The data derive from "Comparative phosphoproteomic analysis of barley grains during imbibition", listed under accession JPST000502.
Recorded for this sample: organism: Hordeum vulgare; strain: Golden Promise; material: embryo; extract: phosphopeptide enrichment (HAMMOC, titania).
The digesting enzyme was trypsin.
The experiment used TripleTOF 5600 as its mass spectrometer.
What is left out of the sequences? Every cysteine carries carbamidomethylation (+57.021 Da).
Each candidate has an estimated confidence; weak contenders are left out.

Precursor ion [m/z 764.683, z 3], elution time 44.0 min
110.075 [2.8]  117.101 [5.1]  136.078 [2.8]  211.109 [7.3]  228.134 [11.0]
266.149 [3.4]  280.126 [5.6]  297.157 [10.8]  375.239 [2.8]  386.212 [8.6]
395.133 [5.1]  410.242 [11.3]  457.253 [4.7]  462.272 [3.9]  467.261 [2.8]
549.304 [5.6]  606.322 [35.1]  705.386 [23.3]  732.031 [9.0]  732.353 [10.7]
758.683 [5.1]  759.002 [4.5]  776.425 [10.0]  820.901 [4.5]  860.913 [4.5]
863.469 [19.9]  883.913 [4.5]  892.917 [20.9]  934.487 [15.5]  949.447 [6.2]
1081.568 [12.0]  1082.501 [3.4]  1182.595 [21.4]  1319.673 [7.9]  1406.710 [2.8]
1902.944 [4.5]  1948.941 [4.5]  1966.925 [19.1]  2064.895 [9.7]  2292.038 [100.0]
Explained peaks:
- 375.24: y3+ +ISR
- 462.27: y4+ +S
- 549.30: y5+ +S
- 606.32: y6+ +G
- 705.39: y7+ +V
- 776.43: y8+ +A
- 863.47: y9+ +S
- 934.49: y10+ +A
- 1081.57: y11+ +F
- 1182.60: y12+ +T
- 1319.67: y13+ +H
- 1406.71: y14+ +S
- 820.90: y16++ +SM[Oxidation]
- 892.92: y18++ +GS
- 949.45: y19++ +L
- 2064.90: y20+ +S[Phospho]
- 228.13: b2+ +VQ
- 395.13: b3+ +S[Phospho]
- 266.15: y5-H2O++
- 860.91: y18-CH4SO++
- 883.91: y18-H2O++
- 1966.93: y20-H3PO4+
- 211.11: b2-NH3+
- 297.16: b3-H3PO4+
- 410.24: b4-H3PO4+
- 467.26: b5-H3PO4+
- 732.03: precursor-H3PO4+++
- 758.68: precursor-H2O+++
- 759.00: precursor-NH3+++
- 2292.04: precursor+
Best candidate: VQS[Phospho]LGSSM[Oxidation]SHTFASAVGSSISR
How sure: 0.99
Share of listed intensity explained: 88%
Backbone bonds with an ion: 16 of 21
Precursor neutral mass: 2291.027 Da
Residues the ladder does not order: V1-Q2, G5-S6, S7-M8, I20-R22